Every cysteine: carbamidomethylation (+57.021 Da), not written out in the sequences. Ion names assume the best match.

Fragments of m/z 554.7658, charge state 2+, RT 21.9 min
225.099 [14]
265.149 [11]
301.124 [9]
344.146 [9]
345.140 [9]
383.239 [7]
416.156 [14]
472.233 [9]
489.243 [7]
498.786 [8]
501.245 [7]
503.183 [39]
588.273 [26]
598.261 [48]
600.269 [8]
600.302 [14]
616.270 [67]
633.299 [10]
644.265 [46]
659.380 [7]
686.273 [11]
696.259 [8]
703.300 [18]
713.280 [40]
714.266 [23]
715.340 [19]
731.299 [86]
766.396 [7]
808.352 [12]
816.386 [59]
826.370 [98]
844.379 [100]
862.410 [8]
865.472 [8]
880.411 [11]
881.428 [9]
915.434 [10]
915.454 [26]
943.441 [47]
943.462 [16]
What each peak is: y7 at 880.411, b3 at 344.146, b5 at 644.265, b6 at 731.299, b7 at 844.379, b8 at 943.462, b8^2 at 472.233, y7-H2O at 862.410, b6-H2O at 713.280, b7-H2O at 826.370, a5 at 616.270, a6 at 703.300, a7 at 816.386, a8 at 915.454, int(HS) at 225.099, int(DYH) at 416.156, int(YHSL) at 501.245
Call: DLDYHSLVF
P(correct): 0.99
Other contenders: n/a
PTMs: none; Formula: C52H73N11O16; Matched intensity: 64%; Bond coverage: 6 of 8; Precursor neutral mass: 1107.517 Da; Order not shown by the fragments: D1-L2, Y4-H5

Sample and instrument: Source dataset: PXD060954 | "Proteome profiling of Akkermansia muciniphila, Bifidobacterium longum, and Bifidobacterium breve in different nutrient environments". Organism(s): Akkermansia muciniphila ATCC BAA-835. Protease used: trypsin. Instrument | timsTOF Pro.